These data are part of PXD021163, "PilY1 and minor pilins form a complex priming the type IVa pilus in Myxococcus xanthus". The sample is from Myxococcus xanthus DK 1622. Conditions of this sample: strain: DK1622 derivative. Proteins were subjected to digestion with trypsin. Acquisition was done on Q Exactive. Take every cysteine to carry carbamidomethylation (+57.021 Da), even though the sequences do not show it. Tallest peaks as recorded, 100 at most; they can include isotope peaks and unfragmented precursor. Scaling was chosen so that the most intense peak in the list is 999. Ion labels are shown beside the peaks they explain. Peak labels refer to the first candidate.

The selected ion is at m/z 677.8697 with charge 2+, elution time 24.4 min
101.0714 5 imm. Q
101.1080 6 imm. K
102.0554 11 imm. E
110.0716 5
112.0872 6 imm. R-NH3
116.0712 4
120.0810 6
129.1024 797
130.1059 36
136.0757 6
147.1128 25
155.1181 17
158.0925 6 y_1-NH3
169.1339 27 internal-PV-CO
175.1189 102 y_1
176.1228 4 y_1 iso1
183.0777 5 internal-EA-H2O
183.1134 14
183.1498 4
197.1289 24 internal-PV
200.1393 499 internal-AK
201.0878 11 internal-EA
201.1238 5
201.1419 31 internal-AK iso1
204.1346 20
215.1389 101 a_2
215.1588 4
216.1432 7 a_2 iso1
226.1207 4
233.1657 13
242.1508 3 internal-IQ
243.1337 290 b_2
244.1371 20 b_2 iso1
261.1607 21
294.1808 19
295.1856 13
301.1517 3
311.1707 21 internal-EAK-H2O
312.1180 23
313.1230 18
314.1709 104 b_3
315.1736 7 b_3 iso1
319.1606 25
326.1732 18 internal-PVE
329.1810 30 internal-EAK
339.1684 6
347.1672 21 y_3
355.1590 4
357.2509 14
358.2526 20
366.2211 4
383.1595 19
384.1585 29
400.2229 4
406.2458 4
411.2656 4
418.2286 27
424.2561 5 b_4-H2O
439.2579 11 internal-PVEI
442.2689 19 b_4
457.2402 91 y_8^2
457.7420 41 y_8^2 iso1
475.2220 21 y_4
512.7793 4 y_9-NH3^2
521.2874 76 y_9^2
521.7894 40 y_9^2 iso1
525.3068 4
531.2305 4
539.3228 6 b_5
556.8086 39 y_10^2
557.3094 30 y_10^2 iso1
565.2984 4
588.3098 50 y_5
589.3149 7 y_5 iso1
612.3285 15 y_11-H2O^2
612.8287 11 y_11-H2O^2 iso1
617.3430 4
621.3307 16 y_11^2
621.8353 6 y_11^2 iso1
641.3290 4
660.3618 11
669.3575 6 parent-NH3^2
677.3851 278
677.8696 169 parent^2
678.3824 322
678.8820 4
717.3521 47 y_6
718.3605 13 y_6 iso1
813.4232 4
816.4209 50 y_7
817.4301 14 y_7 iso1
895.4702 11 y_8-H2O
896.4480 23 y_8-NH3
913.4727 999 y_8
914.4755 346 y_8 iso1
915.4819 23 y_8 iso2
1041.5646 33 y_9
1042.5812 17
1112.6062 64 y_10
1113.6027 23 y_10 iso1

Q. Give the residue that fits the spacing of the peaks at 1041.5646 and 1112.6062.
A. The gap amounts to 71.0416; the matching residue is alanine (A) at residue mass 71.0371.

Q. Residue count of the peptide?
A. 12 residues.

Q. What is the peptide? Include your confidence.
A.
* LEAKPVEIQGDR	99%

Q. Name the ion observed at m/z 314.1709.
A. Peak at m/z 314.1709, assigned b_3: the first 3 residues (LEA), charge 1+.

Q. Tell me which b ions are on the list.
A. b2, b3, b4 and b5.

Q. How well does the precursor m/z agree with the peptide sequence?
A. Since the calculated m/z is 677.8699, the error works out to -0.3 ppm.